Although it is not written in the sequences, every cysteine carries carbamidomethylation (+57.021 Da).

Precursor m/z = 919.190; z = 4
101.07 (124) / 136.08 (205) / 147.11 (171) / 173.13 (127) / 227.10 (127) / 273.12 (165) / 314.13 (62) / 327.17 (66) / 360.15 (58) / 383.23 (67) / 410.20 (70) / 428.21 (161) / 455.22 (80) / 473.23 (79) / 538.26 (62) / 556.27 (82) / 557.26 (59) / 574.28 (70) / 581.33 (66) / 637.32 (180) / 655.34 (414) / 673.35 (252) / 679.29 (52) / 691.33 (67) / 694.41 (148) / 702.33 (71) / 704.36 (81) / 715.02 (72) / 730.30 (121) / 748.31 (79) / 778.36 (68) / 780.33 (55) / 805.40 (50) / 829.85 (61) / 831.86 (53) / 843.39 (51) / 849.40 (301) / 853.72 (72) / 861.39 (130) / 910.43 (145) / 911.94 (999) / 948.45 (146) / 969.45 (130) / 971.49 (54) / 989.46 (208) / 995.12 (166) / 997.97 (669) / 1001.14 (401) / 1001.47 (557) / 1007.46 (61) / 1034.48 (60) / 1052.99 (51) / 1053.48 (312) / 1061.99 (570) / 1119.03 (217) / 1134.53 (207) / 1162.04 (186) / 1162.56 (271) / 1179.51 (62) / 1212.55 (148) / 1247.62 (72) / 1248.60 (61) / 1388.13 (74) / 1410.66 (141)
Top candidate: SGQSLTVPESTYTSIQGDPQRSPSSCNDLYATVK
Certainty: 90%
Other contenders: -
PTMs: only the fixed ones | Molecular formula: C154H245N43O59S | Monoisotopic mass: 3672.7213 Da | Explained intensity: 60% | Bonds covered: 15 of 33 | Protein: Phosphoprotein associated with glycosphingolipid-enriched microdomains 1 (PAG1, Q9NWQ8) | Location: 330-363 | Order not shown by the fragments: S1-Q3, P8-E9, S10-Y12, S14-I15, P19-D28, Y30-V33
Peak annotations: 147.11 (y1); 581.33 (y5); 694.41 (y6); 911.94 (y16²⁺); 969.45 (y17²⁺); 997.97 (y18²⁺); 1061.99 (y19²⁺); 1162.04 (y21²⁺); 1212.55 (y22²⁺); 1388.13 (y25²⁺); 1001.14 (y27³⁺); 1134.53 (y31³⁺); 273.12 (b3); 360.15 (b4); 473.23 (b5); 574.28 (b6); 673.35 (b7); 989.46 (y18-NH3²⁺); 1052.99 (y19-H2O²⁺); 1053.48 (y19-NH3²⁺); 455.22 (b5-H2O); 556.27 (b6-H2O); 557.26 (b6-NH3); 655.34 (b7-H2O); 227.10 (internal PE); 314.13 (internal PES); 679.29 (internal PESTYT); 101.07 (immonium Q); 136.08 (immonium Y)

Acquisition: Sample species: Homo sapiens. Digestion: trypsin. The experiment used HCD for fragmentation.